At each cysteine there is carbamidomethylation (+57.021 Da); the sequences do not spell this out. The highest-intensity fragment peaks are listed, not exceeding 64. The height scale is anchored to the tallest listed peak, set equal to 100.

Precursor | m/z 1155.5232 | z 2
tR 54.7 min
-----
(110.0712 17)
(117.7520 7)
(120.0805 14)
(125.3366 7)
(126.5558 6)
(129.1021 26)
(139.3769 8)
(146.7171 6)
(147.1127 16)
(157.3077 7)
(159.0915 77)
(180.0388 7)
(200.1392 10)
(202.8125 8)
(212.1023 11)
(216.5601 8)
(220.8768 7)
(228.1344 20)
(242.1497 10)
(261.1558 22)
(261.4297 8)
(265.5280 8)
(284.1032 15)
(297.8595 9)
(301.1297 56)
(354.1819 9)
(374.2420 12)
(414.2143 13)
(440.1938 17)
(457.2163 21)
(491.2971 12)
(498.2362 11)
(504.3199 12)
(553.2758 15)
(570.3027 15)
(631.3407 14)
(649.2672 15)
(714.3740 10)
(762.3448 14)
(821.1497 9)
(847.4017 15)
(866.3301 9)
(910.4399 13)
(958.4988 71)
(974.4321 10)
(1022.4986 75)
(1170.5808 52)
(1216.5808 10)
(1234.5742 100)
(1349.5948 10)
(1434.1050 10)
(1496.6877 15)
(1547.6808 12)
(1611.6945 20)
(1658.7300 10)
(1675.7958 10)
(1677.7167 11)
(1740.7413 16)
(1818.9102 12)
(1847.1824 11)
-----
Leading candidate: GVWNLEDFDPDPFM[+15.9949]EQLNK
Match probability: 0.98
Formula: C104H148N24O34S
Mass error: +0.3 ppm
Bond coverage: 11 of 18
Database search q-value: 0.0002
Termini: one end was not made by the enzyme
Ion assignments: 1234.5742 [y10]; 159.0915 [W immonium]; 1022.4986 [y8]; 958.4988 [y8-CH4SO]; 301.1297 [internal WN]; 1170.5808 [y10-CH4SO]; 129.1021 [a2]; 261.1558 [y2]; 457.2163 [b4]; 228.1344 [internal NL]; 1611.6945 [y13]; 440.1938 [b4-NH3]; 1740.7413 [y14]; 147.1127 [y1]; 649.2672 [internal PFM[+15.9949]EQ]; 1496.6877 [y12]; 570.3027 [b5]; 553.2758 [b5-NH3]; 120.0805 [F immonium]; 762.3448 [internal PFM[+15.9949]EQL]; 631.3407 [y5]; 414.2143 [internal WNL]; 374.2420 [y3]; 714.3740 [y6-CH4SO]; 1349.5948 [y11]; 200.1392 [internal NL-CO]; 242.1497 [internal QL]

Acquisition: Organism of origin: Prevotella intermedia ATCC 25611 = DSM 20706. Conditions of this sample: strain: ATCC 25611. Proteolysis was carried out with trypsin. The mass spectrometer used for acquisition was Orbitrap Fusion Lumos.